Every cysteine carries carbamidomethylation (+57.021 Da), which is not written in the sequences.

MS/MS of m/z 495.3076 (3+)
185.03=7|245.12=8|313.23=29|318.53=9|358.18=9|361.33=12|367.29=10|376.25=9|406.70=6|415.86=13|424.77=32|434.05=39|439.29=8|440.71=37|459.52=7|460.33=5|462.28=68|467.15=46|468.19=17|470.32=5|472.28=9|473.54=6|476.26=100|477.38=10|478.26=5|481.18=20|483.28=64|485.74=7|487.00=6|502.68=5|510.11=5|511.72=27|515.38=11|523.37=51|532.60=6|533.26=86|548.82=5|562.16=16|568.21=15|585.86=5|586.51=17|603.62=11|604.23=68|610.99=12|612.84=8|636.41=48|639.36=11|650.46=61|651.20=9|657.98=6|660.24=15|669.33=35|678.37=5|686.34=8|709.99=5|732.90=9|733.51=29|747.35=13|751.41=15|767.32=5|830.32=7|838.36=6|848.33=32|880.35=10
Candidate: KLAPILDEAATTLK
Match confidence: 99%
Other candidates: none
Modified residues: none
Calculated mass: 1482.8657 Da
Precursor error: +23.7 ppm
Matched intensity: 63%
Backbone bonds with an ion: 10 of 13
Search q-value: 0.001
Order not shown by the fragments: L2-A3, P4-I5, T12-L13
Fragment assignments:
185.03=7 (unknown)|245.12=8 (unknown)|313.23=29 (b3)|318.53=9 (unknown)|358.18=9 (y7-H2O²⁺)|361.33=12 (y3)|367.29=10 (y7²⁺ or b7-H2O²⁺)|376.25=9 (b7²⁺)|406.70=6 (unknown)|415.86=13 (y8-H2O²⁺)|424.77=32 (y8²⁺)|434.05=39 (unknown)|439.29=8 (unknown)|440.71=37 (b8²⁺)|459.52=7 (unknown)|460.33=5 (unknown)|462.28=68 (y4)|467.15=46 (unknown)|468.19=17 (unknown)|470.32=5 (unknown)|472.28=9 (y9-H2O²⁺)|473.54=6 (unknown)|476.26=100 (b9²⁺)|477.38=10 (unknown)|478.26=5 (unknown)|481.18=20 (y9²⁺)|483.28=64 (unknown)|485.74=7 (unknown)|487.00=6 (unknown)|502.68=5 (unknown)|510.11=5 (unknown)|511.72=27 (b10²⁺)|515.38=11 (y5-H2O)|523.37=51 (b5)|532.60=6 (unknown)|533.26=86 (y5)|548.82=5 (unknown)|562.16=16 (b11²⁺)|568.21=15 (unknown)|585.86=5 (unknown)|586.51=17 (y11²⁺)|603.62=11 (unknown)|604.23=68 (y6)|610.99=12 (unknown)|612.84=8 (b12²⁺ or y12-H2O²⁺)|636.41=48 (b6)|639.36=11 (unknown)|650.46=61 (unknown)|651.20=9 (unknown)|657.98=6 (unknown)|660.24=15 (unknown)|669.33=35 (b13²⁺)|678.37=5 (y13²⁺)|686.34=8 (unknown)|709.99=5 (unknown)|732.90=9 (unknown)|733.51=29 (y7 or b7-H2O)|747.35=13 (unknown)|751.41=15 (b7)|767.32=5 (unknown)|830.32=7 (unknown)|838.36=6 (unknown)|848.33=32 (y8)|880.35=10 (b8)

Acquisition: The biological source of the sample is Oryza sativa. Sample details: material: undifferentiated cultured cells; extract: tryptic digest; fraction: SCX fraction 5. Cleavage enzyme: trypsin. Instrument used: LTQ Orbitrap. MS2 resolution: low (0.5 m/z tolerance).